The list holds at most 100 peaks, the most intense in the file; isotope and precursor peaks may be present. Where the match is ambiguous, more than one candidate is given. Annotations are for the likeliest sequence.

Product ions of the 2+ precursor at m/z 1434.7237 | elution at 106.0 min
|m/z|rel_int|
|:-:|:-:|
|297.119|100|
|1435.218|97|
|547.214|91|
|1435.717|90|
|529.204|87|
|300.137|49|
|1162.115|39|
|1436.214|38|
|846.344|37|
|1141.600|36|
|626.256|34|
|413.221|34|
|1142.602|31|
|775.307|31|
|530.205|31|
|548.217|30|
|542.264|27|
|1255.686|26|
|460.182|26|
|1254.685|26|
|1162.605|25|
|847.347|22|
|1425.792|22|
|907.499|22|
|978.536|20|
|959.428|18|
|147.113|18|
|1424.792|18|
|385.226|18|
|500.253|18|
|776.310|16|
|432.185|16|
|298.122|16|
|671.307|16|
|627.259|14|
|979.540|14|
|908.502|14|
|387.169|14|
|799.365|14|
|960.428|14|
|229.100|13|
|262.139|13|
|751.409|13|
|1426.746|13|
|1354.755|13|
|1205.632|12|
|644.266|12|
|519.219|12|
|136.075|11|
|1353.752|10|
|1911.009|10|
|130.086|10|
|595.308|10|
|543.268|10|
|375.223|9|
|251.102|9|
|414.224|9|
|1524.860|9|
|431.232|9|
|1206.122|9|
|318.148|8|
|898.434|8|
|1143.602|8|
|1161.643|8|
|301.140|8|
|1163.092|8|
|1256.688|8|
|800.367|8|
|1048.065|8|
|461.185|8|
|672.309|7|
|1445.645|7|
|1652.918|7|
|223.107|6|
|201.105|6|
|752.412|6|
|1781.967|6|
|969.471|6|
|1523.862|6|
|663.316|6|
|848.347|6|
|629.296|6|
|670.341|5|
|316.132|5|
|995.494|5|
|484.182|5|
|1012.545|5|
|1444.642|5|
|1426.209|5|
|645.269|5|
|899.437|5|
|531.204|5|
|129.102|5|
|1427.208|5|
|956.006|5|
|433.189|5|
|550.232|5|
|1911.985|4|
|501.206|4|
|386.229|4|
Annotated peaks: y1 at 147.113, y2 at 262.139, y3 at 375.223, y5 at 595.308, y6 at 751.409, y8 at 907.499, y9 at 978.536, y10 at 1141.600, y11 at 1254.685, y12 at 1353.752, y13 at 1424.792, y14 at 1523.862, b3 at 297.119, b4 at 460.182, b5 at 547.214, b6 at 644.266, b7 at 775.307, b8 at 846.344, b9 at 959.428, b13 at 1444.642, y1-H2O at 129.102, y1-NH3 at 130.086, b5-H2O at 529.204, b6-H2O at 626.256, a4 at 432.185, a5 at 519.219, precursor-NH3 2+ at 1426.209, internal PM-CO at 201.105, internal YS-CO at 223.107, internal PM at 229.100, internal YS at 251.102, internal SPM-H2O at 298.122, internal PMA at 300.137, internal SPM at 316.132, internal SPMA at 387.169, internal PMAI at 413.221, internal PMAIE at 542.264, internal PMAIEE at 671.307, Y immonium at 136.075, internal PMA 13C at 301.140, internal PMAI 13C at 414.224, a4 13C at 433.189, b4 13C at 461.185, b5-H2O 13C at 530.205, b5-H2O 13C2 at 531.204, internal PMAIE 13C at 543.268, b5 13C at 548.217, b6-H2O 13C at 627.259, b6 13C at 645.269, internal PMAIEE 13C at 672.309, y6 13C at 752.412, b7 13C at 776.310, b8 13C at 847.347, b8 13C2 at 848.347, y8 13C at 908.502, b9 13C at 960.428, y9 13C at 979.540, y10 13C at 1142.602, y10 13C2 at 1143.602, y11 13C at 1255.686, y11 13C2 at 1256.688, y12 13C at 1354.755, y13 13C at 1425.792, b13 13C at 1445.645, y14 13C at 1524.860
Shortlist:
  (-17.03)-QGQYSPMAIEEQVAVIYAGVRGYLDK 0.99
PTMs: cyclisation to pyroglutamate on the N-terminus
Calculated monoisotopic mass: 2867.4164 Da
Precursor mass error: +5.7 ppm
Bond coverage: 19 of 25
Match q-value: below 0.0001
From protein: ATP synthase F(1) complex subunit alpha, mitochondrial (Atp5f1a, Q03265)
Position in protein: 473-498
Organism: Mus musculus
Observed mass: 2867.433 Da
Residues the ladder does not order: Q1-Q3, E10-Q12, G19-V20, G22-Y23

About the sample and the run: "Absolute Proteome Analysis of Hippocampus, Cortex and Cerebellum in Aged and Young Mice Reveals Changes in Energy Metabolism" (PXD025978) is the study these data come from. Sample: Mus musculus. Sample details: strain: C57BL/10J; extract: SDS lysate, MED FASP LysC and trypsin digest. The proteins had been digested by trypsin. MS instrument: Q Exactive HF | fragmentation: HCD.